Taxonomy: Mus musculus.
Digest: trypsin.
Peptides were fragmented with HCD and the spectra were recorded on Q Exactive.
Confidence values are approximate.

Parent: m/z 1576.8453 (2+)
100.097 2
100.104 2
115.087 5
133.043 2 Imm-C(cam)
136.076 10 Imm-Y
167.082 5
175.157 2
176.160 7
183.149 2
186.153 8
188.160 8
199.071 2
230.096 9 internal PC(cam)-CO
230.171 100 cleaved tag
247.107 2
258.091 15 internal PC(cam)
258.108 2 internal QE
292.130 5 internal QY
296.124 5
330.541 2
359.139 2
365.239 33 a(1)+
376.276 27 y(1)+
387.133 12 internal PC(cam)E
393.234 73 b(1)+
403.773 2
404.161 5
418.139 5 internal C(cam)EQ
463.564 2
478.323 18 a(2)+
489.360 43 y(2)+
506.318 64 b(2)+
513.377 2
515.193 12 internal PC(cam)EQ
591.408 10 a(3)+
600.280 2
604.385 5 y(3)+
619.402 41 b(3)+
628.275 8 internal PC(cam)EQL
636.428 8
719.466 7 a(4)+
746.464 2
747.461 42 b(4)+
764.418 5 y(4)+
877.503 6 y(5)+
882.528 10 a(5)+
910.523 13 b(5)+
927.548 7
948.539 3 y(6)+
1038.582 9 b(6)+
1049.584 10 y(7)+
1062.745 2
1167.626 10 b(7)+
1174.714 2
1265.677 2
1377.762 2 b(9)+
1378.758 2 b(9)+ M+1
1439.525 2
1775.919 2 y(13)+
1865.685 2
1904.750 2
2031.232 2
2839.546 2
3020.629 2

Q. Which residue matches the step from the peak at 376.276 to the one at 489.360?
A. That is a gap of 113.084, so it matches leucine or isoleucine (L/I) (residue mass 113.084).

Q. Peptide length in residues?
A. Length: 22 residues.

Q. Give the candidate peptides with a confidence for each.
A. (tmt)-YLLQYQEPIPC(cam)EQLVTALC(cam)DIK(tmt)
Match confidence: confident, 99%

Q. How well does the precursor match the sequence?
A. The deviation from the calculated m/z of 1576.8424 is +1.8 ppm.